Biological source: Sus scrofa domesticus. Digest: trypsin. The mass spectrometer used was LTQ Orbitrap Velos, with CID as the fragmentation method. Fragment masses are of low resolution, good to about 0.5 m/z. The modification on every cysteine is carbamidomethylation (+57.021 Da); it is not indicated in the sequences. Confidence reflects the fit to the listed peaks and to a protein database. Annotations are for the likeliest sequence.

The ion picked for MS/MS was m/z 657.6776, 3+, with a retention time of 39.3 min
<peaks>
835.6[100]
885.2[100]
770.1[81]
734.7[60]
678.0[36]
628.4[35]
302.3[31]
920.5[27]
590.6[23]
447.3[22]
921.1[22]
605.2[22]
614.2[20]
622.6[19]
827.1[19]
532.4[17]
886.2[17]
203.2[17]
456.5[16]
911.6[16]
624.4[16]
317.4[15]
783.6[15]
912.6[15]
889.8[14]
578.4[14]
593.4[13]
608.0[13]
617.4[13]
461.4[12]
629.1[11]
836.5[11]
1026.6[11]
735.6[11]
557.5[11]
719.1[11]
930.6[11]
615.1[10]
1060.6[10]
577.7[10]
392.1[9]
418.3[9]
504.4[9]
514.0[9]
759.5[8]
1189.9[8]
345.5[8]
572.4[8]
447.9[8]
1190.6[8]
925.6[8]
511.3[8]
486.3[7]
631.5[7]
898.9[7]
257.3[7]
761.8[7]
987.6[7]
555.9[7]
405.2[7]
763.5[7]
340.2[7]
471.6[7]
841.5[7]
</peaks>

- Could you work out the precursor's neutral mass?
  1970.011 Da = 3 × (m/z − 1.00728).

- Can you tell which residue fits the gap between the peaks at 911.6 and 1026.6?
  Measured gap 115.0 versus residue mass 115.0: a match to aspartate (D).

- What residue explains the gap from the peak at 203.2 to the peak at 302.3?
  That is a gap of 99.1, so it matches valine (V) (residue mass 99.1).

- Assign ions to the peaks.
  {"418.3": "y3 +KDR", "532.4": "y4 +N", "911.6": "y7 +EHL", "456.5": "y7++", "1026.6": "y8 +D", "628.4": "y10++ +TK", "678.0": "y11++ +V", "734.7": "y12++ +L", "770.1": "y13++ +A", "835.6": "y14++ +M", "557.5": "y14+++", "885.2": "y15++ +V", "590.6": "y15+++", "920.5": "y16++ +A", "614.2": "y16+++", "203.2": "b2 +MA", "302.3": "b3 +V", "504.4": "b5 +MA", "617.4": "b6 +L", "1060.6": "b10", "841.5": "b15++", "898.9": "b16++ +D", "486.3": "b5-H2O", "405.2": "a4", "514.0": "y8++ or y13+++"}

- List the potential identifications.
  MAVMALVTKDEHLNKDR
Confidence: 99%

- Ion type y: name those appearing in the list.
  y3, y4, y7, y8, y10, y11, y12, y13, y14, y15 and y16.

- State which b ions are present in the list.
  b2, b3, b5, b6, b10, b15 and b16.